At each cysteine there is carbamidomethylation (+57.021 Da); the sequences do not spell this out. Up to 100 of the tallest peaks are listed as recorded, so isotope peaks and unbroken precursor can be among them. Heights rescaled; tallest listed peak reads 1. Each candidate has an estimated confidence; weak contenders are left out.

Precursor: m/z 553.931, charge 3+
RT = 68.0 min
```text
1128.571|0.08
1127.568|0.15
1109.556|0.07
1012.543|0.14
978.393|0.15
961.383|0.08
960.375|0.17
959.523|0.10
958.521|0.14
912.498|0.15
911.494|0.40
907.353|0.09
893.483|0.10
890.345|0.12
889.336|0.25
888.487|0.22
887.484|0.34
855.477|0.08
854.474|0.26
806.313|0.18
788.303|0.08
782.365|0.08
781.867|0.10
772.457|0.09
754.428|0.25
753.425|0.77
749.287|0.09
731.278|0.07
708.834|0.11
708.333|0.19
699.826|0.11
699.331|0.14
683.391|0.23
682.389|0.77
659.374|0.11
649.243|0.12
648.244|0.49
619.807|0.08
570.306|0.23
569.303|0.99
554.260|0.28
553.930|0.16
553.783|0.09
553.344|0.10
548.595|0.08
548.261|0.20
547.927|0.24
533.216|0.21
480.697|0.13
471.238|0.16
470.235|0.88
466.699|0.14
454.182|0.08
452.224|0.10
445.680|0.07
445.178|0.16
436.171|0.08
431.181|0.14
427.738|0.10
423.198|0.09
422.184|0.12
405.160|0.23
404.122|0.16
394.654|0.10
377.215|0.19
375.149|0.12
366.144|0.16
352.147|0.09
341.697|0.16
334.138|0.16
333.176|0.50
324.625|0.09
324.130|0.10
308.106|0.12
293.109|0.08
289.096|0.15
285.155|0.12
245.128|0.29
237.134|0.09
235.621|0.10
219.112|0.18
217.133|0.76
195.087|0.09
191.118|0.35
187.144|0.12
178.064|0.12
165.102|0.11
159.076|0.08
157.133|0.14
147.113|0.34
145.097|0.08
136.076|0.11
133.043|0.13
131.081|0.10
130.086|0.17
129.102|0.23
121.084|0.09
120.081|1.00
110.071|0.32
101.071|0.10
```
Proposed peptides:
- PFCQDTGTAIVHGEK (0.99)
Theoretical neutral mass: 1658.7723 Da
Backbone bonds with an ion: 13 of 14
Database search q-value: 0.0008
Specificity: one end was not made by the enzyme
Fragment annotation: 101.071 Q immonium, 110.071 H immonium, 120.081 F immonium, 121.084 F immonium isotope, 129.102 y(1)-H2O, 130.086 y(1)-NH3, 131.081 int TG-CO, 133.043 C(cam) immonium, 147.113 y(1), 159.076 int TG, 195.087 int HG, 217.133 a(2), 235.621 y(4)++, 237.134 int VH, 245.128 b(2), 285.155 y(5)++, 289.096 int CQ, 308.106 int FC, 324.130 int HGE, 333.176 y(3), 341.697 y(6)++, 375.149 int DTGT, 377.215 y(7)++, 404.122 int CQD, 405.160 b(3), 423.198 int VHGE, 427.738 y(8)++, 452.224 y(4)-H2O, 470.235 y(4), 471.238 y(4) isotope, 533.216 b(4), 547.927 parent-H2O+++, 548.261 parent-H2O+++ isotope, 548.595 parent-H2O+++ 2nd isotope, 553.930 parent+++, 554.260 parent+++ isotope, 569.303 y(5), 570.306 y(5) isotope, 619.807 y(12)-NH3++, 648.244 b(5), 649.243 b(5) isotope, 682.389 y(6), 683.391 y(6) isotope, 699.331 y(13)-H2O++, 708.333 y(13)++, 708.834 y(13)++ isotope, 731.278 b(6)-H2O, 749.287 b(6), 753.425 y(7), 754.428 y(7) isotope, 781.867 y(14)++, 782.365 y(14)++ isotope, 788.303 b(7)-H2O, 806.313 b(7), 854.474 y(8), 855.477 y(8) isotope, 893.483 y(9)-H2O, 907.353 b(8), 911.494 y(9), 912.498 y(9) isotope, 978.393 b(9), 1012.543 y(10), 1109.556 y(11)-H2O, 1127.568 y(11), 1128.571 y(11) isotope

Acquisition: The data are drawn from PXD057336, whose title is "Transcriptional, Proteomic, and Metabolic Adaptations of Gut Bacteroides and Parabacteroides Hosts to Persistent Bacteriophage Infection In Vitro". The proteins were cleaved with trypsin. Setup: Orbitrap Exploris 480, HCD.